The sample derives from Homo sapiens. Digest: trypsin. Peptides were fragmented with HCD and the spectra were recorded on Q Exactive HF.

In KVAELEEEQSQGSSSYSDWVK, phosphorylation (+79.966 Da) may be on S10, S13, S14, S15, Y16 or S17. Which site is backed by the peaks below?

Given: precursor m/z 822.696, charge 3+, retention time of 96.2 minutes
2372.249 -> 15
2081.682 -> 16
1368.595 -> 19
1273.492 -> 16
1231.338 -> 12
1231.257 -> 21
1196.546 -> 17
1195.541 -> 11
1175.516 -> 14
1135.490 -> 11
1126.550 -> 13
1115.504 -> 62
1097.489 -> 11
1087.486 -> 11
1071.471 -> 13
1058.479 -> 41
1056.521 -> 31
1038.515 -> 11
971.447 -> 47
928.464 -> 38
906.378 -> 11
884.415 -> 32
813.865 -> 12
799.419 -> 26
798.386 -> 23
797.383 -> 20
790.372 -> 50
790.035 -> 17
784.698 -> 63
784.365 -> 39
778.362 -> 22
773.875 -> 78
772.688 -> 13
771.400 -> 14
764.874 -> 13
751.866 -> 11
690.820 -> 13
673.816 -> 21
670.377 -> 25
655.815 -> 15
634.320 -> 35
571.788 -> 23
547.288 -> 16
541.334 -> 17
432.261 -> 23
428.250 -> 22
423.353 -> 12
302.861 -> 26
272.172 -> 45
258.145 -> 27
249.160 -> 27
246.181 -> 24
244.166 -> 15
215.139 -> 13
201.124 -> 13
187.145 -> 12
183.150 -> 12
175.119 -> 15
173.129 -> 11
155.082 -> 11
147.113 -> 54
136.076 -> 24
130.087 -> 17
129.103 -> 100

The site turns out to be S10: KVAELEEEQS[Phospho]QGSSSYSDWVK. y_9 at 1058.479 and y_10 at 1115.504 can be matched with the modification on S10, but not with it on S13. Take y_8 at 971.447, y_9 at 1058.479 and y_10 at 1115.504: this evidence fits S10 and not S14. y_8 at 971.447, y_9 at 1058.479 and y_10 at 1115.504 can be explained by S10 but not by S15.

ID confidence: 99%
Interpreted peaks: 129.103 = y_1-H2O, 130.087 = y_1-NH3, 136.076 = immonium Y, 147.113 = y_1, 246.181 = y_2, 428.250 = b_4, 432.261 = y_3, 541.334 = b_5, 547.288 = y_4, 634.320 = y_5, 655.815 = b_12-H3PO4(2+), 670.377 = b_6, 790.035 = p-H3PO4(3+), 797.383 = y_6, 799.419 = b_7, 884.415 = y_7, 928.464 = b_8, 971.447 = y_8, 1038.515 = b_9-H2O, 1056.521 = b_9, 1058.479 = y_9, 1097.489 = y_10-H2O, 1115.504 = y_10